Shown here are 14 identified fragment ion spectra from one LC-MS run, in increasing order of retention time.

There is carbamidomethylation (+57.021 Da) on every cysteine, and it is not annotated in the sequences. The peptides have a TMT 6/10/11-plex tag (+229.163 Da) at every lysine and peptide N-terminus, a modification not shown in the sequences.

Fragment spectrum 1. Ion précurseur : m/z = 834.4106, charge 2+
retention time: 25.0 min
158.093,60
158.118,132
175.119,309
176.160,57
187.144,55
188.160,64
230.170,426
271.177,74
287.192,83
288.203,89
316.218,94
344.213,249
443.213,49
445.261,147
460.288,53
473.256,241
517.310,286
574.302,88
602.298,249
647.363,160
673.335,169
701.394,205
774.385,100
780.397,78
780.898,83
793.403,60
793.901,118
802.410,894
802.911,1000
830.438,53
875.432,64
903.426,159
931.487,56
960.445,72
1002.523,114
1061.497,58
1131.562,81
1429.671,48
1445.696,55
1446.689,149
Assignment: NEEATEGTM[+15.9949]ATLR
ID confidence: 99%
Cleavages seen: 11 of 12
Protein: Obscurin (Obscn, A2AAJ9)
Peak labels:
ion	m/z
y1-NH3	158.093
y1	175.119
tag ion	230.170
y2-NH3	271.177
y2	288.203
a1	316.218
b1	344.213
a2	445.261
y4	460.288
b2	473.256
a3	574.302
b3	602.298
b4	673.335
y7-CH4SO	701.394
b5	774.385
precursor-CH4SO^2	802.410
precursor-CH4SO^2 iso1	802.911
y8-CH4SO	830.438
a6	875.432
b6	903.426
y9-CH4SO	931.487
b7	960.445
y10-CH4SO	1002.523
b8	1061.497
y11-CH4SO	1131.562

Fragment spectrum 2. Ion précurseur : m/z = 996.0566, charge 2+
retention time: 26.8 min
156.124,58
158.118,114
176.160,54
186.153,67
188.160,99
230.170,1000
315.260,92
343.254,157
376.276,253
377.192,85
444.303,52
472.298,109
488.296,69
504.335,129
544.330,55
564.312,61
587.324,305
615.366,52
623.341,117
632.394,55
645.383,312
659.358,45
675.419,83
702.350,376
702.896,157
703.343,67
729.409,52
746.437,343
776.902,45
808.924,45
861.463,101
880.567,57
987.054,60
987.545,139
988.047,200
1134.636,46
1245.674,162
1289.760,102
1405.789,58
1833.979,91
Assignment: LEDDAKDNQQK
ID confidence: 99%
Cleavages seen: 9 of 10
Protein: Cytoplasmic dynein 1 heavy chain 1 (Dync1h1, Q9JHU4)
Peak labels:
ion	m/z
tag ion	230.170
a1	315.260
b1	343.254
y1	376.276
a2	444.303
b2	472.298
y2	504.335
int. DAK	544.330
b3	587.324
y3-NH3	615.366
b7^2	623.341
y3	632.394
y7^2	645.383
int. DDAK	659.358
b4	702.350
y8^2	702.896
y4-NH3	729.409
y4	746.437
y5	861.463
precursor-H2O^2	987.054
precursor-NH3^2	987.545
precursor-NH3^2 iso1	988.047
b7	1245.674
y7	1289.760

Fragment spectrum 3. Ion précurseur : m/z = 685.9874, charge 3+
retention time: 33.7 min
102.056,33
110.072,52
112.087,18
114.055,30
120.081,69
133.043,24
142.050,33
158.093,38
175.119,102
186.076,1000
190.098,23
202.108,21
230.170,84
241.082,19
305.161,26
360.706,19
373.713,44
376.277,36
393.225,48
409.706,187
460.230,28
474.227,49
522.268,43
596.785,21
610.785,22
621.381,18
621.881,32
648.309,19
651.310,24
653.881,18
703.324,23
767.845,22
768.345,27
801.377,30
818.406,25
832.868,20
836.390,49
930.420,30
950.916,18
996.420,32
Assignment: MREGDELCGQEEAFR
ID confidence: 99%
Cleavages seen: 8 of 14
Protein: Nitric oxide synthase 1 (Nos1, Q9Z0J4)
Peak labels:
ion	m/z
imm. E	102.056
imm. R-NH3	112.087
imm. F	120.081
imm. C(cam)	133.043
y1-NH3	158.093
y1	175.119
tag ion	230.170
y2-NH3	305.161
y3	393.225
b5^2	409.706
b6^2	474.227
y4	522.268
b8^2	610.785
y5	651.310
b10^2	703.324
b11^2	767.845
b11^2 iso1	768.345
b5-NH3	801.377
b5	818.406
y7	836.390
b6-NH3	930.420
y8	996.420

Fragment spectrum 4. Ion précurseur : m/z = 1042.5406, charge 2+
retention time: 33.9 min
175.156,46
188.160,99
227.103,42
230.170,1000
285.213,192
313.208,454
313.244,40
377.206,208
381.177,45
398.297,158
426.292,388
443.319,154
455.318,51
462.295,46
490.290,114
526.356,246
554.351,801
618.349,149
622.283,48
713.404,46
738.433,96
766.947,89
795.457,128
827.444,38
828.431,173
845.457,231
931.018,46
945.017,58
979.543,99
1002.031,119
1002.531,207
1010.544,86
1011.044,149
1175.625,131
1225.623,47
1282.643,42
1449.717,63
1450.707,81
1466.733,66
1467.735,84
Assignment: M[+15.9949]LQPSGPPADKPEEN
ID confidence: 90%
Cleavages seen: 6 of 14
Protein: Splicing factor 3B subunit 5 (Sf3b5, Q923D4)
Peak labels:
ion	m/z
tag ion	230.170
b1	377.206
b2-CH4SO	426.292
a2	462.295
b2	490.290
b3-CH4SO	554.351
b3	618.349
b5-CH4SO	738.433
b6-CH4SO	795.457
y5-H2O	827.444
y5-NH3	828.431
y5	845.457
precursor-CH4SO^2	1010.544
precursor-CH4SO^2 iso1	1011.044
b10-CH4SO	1175.625
y9	1225.623
y10	1282.643
y12-NH3	1449.717
y12	1466.733
y12 iso1	1467.735

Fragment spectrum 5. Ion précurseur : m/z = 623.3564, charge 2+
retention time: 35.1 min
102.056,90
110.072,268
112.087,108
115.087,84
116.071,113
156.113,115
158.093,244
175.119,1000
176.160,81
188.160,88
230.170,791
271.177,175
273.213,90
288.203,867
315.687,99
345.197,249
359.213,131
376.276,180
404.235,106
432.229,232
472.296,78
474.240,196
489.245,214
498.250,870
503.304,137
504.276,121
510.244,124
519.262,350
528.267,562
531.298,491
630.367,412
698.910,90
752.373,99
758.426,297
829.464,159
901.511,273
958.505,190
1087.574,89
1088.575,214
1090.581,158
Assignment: DSVVQAELR
ID confidence: 99%
Cleavages seen: 8 of 8
Protein: Leucine-rich repeat-containing protein 14 (Lrrc14, Q8VC16)
Peak labels:
ion	m/z
imm. E	102.056
imm. R-NH3	112.087
y1-NH3	158.093
y1	175.119
tag ion	230.170
y2-NH3	271.177
y2	288.203
b1	345.197
a2	404.235
b2	432.229
a3	503.304
b3	531.298
b4	630.367
b5	758.426
b6	829.464
y8	901.511
b7	958.505

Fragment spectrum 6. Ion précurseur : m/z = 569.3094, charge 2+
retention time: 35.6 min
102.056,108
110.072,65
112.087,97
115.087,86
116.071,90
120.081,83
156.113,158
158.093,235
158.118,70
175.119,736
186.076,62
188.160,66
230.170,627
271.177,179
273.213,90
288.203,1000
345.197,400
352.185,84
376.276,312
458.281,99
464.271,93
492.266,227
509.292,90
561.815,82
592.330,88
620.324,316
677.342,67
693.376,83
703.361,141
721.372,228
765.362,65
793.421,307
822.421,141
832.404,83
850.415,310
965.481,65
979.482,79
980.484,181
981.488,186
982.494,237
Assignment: DFQTELR
ID confidence: 99%
Cleavages seen: 6 of 6
Protein: Ubiquitin-associated domain-containing protein 1 (Ubac1, Q8VDI7)
Peak labels:
ion	m/z
imm. E	102.056
imm. R-NH3	112.087
imm. F	120.081
y1-NH3	158.093
y1	175.119
tag ion	230.170
y2-NH3	271.177
y2	288.203
b1	345.197
a2	464.271
b2	492.266
a3	592.330
b3	620.324
a4	693.376
b4-H2O	703.361
b4	721.372
y6	793.421
a5	822.421
b5-H2O	832.404
b5	850.415

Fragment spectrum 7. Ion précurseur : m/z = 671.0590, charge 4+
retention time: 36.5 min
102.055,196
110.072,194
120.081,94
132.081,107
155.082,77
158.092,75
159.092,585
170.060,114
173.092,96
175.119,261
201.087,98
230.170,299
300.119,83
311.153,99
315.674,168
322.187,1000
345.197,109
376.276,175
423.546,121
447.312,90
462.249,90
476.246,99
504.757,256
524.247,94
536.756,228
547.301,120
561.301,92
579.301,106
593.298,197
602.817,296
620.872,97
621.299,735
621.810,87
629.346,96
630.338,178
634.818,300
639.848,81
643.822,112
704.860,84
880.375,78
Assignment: REDM[+15.9949]THGLTWEAEGSDPSDFR
ID confidence: 90%
Cleavages seen: 9 of 20
Protein: Cardiac-enriched FHL2-interacting protein (CEFIP, D3Z1D3)
Peak labels:
ion	m/z
imm. E	102.055
imm. H	110.072
imm. F	120.081
y1-NH3	158.092
imm. W	159.092
int. EA-CO	173.092
y1	175.119
int. EA	201.087
tag ion	230.170
int. SDP	300.119
y5^2	311.153
b3^2	315.674
y2	322.187
y4	524.247
b7^2	536.756
b8^2	593.298
y5	621.299
b3	630.338
b9-H2O^2	634.818
b9^2	643.822
y8	880.375

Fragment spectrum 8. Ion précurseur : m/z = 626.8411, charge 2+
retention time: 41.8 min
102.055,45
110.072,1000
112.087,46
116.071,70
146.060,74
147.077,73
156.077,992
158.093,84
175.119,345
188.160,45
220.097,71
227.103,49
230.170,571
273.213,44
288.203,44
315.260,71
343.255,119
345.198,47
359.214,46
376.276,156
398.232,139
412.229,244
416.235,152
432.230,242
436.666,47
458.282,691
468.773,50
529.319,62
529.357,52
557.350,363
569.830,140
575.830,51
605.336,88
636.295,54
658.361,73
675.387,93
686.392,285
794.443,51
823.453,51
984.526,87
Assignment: LDVPEGSGLH
ID confidence: 98%
Cleavages seen: 5 of 9
Protein: Tripartite motif-containing protein 54 (Trim54, Q9ERP3)
Peak labels:
ion	m/z
imm. E	102.055
imm. H	110.072
y1	156.077
int. PE	227.103
tag ion	230.170
a1	315.260
b1	343.255
b2	458.282
a3	529.357
b3	557.350
b8	984.526

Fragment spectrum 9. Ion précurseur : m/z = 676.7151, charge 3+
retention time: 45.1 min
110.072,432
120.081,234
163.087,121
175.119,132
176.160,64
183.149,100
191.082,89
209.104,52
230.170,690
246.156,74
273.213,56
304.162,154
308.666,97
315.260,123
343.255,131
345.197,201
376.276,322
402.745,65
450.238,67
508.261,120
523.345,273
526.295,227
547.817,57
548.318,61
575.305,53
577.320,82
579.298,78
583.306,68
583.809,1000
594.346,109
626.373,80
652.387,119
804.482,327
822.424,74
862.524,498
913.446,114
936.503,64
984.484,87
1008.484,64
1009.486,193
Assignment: DYAKDDPLEFK
ID confidence: 99%
Cleavages seen: 8 of 10
Protein: Integrin alpha-V (Itgav, P43406)
Peak labels:
ion	m/z
imm. F	120.081
tag ion	230.170
b1	345.197
y1	376.276
b2	508.261
y2	523.345
b5^2	526.295
b3	579.298
b6^2	583.809
y3	652.387
y5	862.524

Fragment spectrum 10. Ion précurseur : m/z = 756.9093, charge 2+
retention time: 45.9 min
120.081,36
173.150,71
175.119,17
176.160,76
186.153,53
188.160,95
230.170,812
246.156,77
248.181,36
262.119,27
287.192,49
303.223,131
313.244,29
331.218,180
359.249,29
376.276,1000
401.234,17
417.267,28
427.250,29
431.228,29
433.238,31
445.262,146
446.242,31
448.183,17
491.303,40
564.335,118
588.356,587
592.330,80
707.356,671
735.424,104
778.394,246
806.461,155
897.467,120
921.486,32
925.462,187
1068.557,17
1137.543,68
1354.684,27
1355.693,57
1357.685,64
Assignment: TNFDAFPDK
ID confidence: 99%
Cleavages seen: 8 of 8
Peak labels:
ion	m/z
imm. F	120.081
tag ion	230.170
int. NF	262.119
a1	303.223
b1	331.218
y1-NH3	359.249
y1	376.276
a2	417.267
b2-H2O	427.250
b2	445.262
int. NFDA	448.183
y2	491.303
a3	564.335
y3	588.356
b3	592.330
b4	707.356
y4	735.424
b5	778.394
y5	806.461
a6	897.467
y6	921.486
b6	925.462
y7	1068.557
b8	1137.543

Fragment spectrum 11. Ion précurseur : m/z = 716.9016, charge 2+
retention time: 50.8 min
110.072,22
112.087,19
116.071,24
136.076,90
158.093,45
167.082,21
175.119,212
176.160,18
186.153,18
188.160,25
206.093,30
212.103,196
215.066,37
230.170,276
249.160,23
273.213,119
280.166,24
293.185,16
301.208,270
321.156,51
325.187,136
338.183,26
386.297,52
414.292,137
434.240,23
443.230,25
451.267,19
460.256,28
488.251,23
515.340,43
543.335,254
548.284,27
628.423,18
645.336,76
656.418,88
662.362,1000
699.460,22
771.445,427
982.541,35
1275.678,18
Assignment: ALELDPNLYR
ID confidence: 99%
Cleavages seen: 8 of 9
Peak labels:
ion	m/z
imm. R-NH3	112.087
imm. Y	136.076
y1-NH3	158.093
y1	175.119
int. PN	212.103
tag ion	230.170
a1	273.213
b1	301.208
y2-NH3	321.156
int. PNL	325.187
y2	338.183
a2	386.297
b2	414.292
y3-NH3	434.240
y3	451.267
int. PNLY	488.251
a3	515.340
b3	543.335
y4-NH3	548.284
a4	628.423
y5-NH3	645.336
b4	656.418
y5	662.362
b5	771.445
b7	982.541

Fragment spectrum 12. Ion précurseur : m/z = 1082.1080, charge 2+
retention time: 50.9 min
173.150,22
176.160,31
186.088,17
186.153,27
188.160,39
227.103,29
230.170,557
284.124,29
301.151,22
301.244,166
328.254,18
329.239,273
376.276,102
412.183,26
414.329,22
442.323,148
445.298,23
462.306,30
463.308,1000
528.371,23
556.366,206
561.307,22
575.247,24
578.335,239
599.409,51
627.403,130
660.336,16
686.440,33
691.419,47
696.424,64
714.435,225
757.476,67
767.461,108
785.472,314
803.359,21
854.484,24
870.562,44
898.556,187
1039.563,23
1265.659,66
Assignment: VLNASAIPEGQYIDSK
ID confidence: 99%
Cleavages seen: 13 of 15
Protein: Myosin-2 (Myh2, G3UW82)
Peak labels:
ion	m/z
int. NA	186.088
int. PE	227.103
tag ion	230.170
int. PEG	284.124
a1	301.244
b1	329.239
y1	376.276
int. PEGQ	412.183
a2	414.329
b2	442.323
y2-H2O	445.298
y2	463.308
a3	528.371
b3	556.366
y3-NH3	561.307
int. PEGQY	575.247
y3	578.335
a4	599.409
b4	627.403
a5	686.440
y4	691.419
b5-H2O	696.424
b5	714.435
a6	757.476
b6-H2O	767.461
b6	785.472
y5	854.484
a7	870.562
b7	898.556
y7	1039.563
y9	1265.659

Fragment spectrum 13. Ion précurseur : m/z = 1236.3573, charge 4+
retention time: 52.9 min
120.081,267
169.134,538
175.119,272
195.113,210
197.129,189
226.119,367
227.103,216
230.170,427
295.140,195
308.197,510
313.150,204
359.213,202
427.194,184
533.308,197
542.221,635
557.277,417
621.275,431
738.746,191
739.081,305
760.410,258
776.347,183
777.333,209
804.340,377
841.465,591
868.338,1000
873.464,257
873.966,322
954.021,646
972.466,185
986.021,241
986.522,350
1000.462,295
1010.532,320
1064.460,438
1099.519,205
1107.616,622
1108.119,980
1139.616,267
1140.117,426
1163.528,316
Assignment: EM[+15.9949]DSCPVVGEFPSQNDINLSEAPPLPQPEVIHNM[+15.9949]TEFKR
ID confidence: 90%
Cleavages seen: 10 of 38
Protein: Insulin-degrading enzyme (Ide, Q9JHR7)
Peak labels:
ion	m/z
imm. F	120.081
y1	175.119
tag ion	230.170
int. PSQ-H2O	295.140
int. PPL	308.197
int. PSQ	313.150
b1	359.213
int. PSQN	427.194
int. PPLPQ	533.308
int. PSQND	542.221
b3-CH4SO	557.277
b3	621.275
y10^2	760.410
b5-CH4SO	804.340
y12-CH4SO^2	841.465
b5	868.338
y12^2	873.464
y12^2 iso1	873.966
y14-CH4SO^2	954.021
y14^2	986.021
y14^2 iso1	986.522
b7-CH4SO	1000.462
b7	1064.460
y17-CH4SO^2	1107.616
y17-CH4SO^2 iso1	1108.119
y17^2	1139.616
y17^2 iso1	1140.117
b8	1163.528

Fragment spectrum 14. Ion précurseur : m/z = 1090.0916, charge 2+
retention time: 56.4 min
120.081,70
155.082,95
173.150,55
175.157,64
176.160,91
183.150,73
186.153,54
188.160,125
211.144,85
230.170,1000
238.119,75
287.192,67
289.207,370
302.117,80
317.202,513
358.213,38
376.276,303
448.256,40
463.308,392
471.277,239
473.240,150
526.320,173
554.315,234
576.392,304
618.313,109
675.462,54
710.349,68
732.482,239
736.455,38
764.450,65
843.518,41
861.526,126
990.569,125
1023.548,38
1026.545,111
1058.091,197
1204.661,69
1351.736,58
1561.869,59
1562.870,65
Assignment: SPGM[+15.9949]PLFDVEEGVLSK
ID confidence: 99%
Cleavages seen: 12 of 15
Protein: Cardiomyopathy-associated protein 5 (Cmya5, Q70KF4)
Peak labels:
ion	m/z
imm. F	120.081
int. PG	155.082
int. PL-CO	183.150
int. PL	211.144
tag ion	230.170
a1	289.207
int. PGM[+15.9949]	302.117
b1	317.202
int. PLF	358.213
y1	376.276
y2	463.308
b3	471.277
int. PLFD	473.240
b4-CH4SO	554.315
y3	576.392
b4	618.313
y4	675.462
y5	732.482
b6-CH4SO	764.450
y6-H2O	843.518
y6	861.526
y7	990.569
b8-CH4SO	1026.545
precursor-CH4SO^2	1058.091
y9	1204.661
y10	1351.736
y12	1561.869
y12 iso1	1562.870

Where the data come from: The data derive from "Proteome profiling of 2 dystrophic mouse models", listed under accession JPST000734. Origin (species): Mus musculus. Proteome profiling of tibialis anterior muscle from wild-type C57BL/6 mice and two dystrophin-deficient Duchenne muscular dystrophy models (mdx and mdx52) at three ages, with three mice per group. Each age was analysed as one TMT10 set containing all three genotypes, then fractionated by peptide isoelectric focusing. Experimental condition: strain: C57BL/6 background; material: tibialis anterior muscle; health: mixed: healthy and Duchenne muscular dystrophy models; time: 16 weeks of age; multiplexed genotypes: wild type, mdx, mdx52 (3 mice each); fraction: IEF fraction 31. The peptides result from digestion with trypsin. Tandem mass spectra were obtained on Q Exactive by means of HCD fragmentation.